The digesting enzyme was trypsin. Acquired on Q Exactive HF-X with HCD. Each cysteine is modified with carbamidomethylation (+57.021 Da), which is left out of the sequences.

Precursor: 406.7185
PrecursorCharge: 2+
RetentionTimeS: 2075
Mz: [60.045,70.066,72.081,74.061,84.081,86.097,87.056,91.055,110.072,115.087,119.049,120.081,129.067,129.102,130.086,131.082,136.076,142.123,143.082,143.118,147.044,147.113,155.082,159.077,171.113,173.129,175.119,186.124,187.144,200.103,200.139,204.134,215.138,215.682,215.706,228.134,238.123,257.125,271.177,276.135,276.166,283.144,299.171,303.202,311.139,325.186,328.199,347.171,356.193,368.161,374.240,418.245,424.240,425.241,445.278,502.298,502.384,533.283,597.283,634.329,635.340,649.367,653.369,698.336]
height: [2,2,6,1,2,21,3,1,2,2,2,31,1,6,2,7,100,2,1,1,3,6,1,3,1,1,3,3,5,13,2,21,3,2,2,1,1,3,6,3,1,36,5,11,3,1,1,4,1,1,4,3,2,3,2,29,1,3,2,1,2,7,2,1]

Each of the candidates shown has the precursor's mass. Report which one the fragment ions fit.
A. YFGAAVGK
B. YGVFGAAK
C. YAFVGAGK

A
Matched b and y ions: 10 for A, 3 for B and 4 for C.

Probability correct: 99%
Peak annotations:
- 72.081: imm V
- 84.081: imm K-NH3
- 115.087: internal-AA-CO
- 120.081: imm F
- 129.067: internal-GA
- 129.102: y1-H2O
- 130.086: y1-NH3
- 136.076: imm Y
- 143.082: internal-AA
- 143.118: internal-AV-CO
- 147.113: y1
- 171.113: internal-AV
- 186.124: y2-H2O
- 200.103: internal-GAA
- 204.134: y2
- 228.134: internal-AVG
- 276.135: internal-FGA
- 283.144: a2
- 299.171: internal-GAAV
- 303.202: y3
- 311.139: b2
- 325.186: y7(2+)
- 347.171: internal-FGAA
- 368.161: b3
- 374.240: y4
- 445.278: y5
- 502.298: y6
- 649.367: y7